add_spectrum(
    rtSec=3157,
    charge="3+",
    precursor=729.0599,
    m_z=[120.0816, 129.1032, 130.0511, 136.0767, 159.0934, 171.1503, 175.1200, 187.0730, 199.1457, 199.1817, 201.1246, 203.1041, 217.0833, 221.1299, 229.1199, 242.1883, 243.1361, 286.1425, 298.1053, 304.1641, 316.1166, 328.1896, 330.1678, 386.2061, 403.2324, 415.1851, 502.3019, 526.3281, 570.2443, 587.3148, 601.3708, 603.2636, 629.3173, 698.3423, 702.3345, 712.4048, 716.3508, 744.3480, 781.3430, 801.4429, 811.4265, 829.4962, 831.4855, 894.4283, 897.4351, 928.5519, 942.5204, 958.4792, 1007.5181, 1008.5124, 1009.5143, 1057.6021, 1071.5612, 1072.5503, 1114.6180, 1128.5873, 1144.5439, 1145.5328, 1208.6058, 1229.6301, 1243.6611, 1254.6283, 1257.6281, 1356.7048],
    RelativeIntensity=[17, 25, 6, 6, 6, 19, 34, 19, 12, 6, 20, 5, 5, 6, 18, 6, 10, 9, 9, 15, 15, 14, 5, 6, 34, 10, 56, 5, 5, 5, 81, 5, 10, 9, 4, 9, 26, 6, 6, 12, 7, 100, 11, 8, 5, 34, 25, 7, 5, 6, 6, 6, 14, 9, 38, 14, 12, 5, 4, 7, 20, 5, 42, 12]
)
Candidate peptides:
* IKEESEIIEGEVVEVVVER: 0.98
Modifications: none
Formula: C95H161N23O35
Protein: RuvB-like helicase (LOC113508933, A0A7E5X5W2)
Position in protein: 130-148
Protein's organism: Trichoplusia ni
Precursor neutral mass: 2184.158 Da
Order not shown by the fragments: I1-K2, E3-E6, V13-E14
Peak identities: 171.1503 VV-CO internal | 175.1200 y1 | 187.0730 EG internal | 199.1457 VV internal | 201.1246 EV-CO internal | 217.0833 ES internal | 229.1199 EV internal | 242.1883 b2 | 243.1361 EI internal | 286.1425 GEV internal | 298.1053 EGE-H2O internal | 304.1641 y2 | 316.1166 EGE internal | 328.1896 EVV internal | 330.1678 SEI internal | 386.2061 y3-NH3 | 403.2324 y3 | 415.1851 EGEV internal | 502.3019 y4 | 601.3708 y5 | 629.3173 b11++ | 698.3423 b6-H2O | 712.4048 y6-H2O | 716.3508 b6 | 811.4265 b7-H2O | 928.5519 y8 | 942.5204 b8 | 1057.6021 y9 | 1071.5612 b9 | 1114.6180 y10 | 1128.5873 b10 | 1229.6301 a11 | 1243.6611 y11 | 1257.6281 b11 | 1356.7048 b12

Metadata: Sample species: Trichoplusia ni. Protein cleavage by trypsin. The spectra come from Orbitrap Exploris 480, and fragmentation was by HCD.